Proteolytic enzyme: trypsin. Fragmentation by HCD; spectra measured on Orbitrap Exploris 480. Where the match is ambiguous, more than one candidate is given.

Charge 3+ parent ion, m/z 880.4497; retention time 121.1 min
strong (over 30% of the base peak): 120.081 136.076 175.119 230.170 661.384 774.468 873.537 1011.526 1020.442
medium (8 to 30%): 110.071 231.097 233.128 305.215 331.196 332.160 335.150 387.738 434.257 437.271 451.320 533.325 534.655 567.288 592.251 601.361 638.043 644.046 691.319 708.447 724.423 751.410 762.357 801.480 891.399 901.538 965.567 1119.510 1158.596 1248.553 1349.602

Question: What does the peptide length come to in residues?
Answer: It has 20 residues.

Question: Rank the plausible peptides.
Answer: (tmtpro)-EVQIVSTMDSSFPYAIYTQR
Match confidence: 99%

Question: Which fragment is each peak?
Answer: 120.081 is Imm-F; 136.076 is Imm-Y; 175.119 is y1; 305.215 is tag ion; 332.160 is SFP internal; 434.257 is b1; 533.325 is b2; 567.288 is y4; 661.384 is b3; 751.410 is y6; 774.468 is b4; 873.537 is b5; 1011.526 is y8; 1158.596 is y9
Likely also present: (tmtpro)-K(tmtpro)K(tmtpro)MDADLSQLQTEVEEAVQEC(cam)R, charge 4, m/z 880.72; its peaks: 335.150 is y2; 592.251 is y4; 691.319 is y5; 762.357 is y6; 891.399 is y7; 1020.442 is y8; 1119.510 is y9; 1248.553 is y10; 1349.602 is y11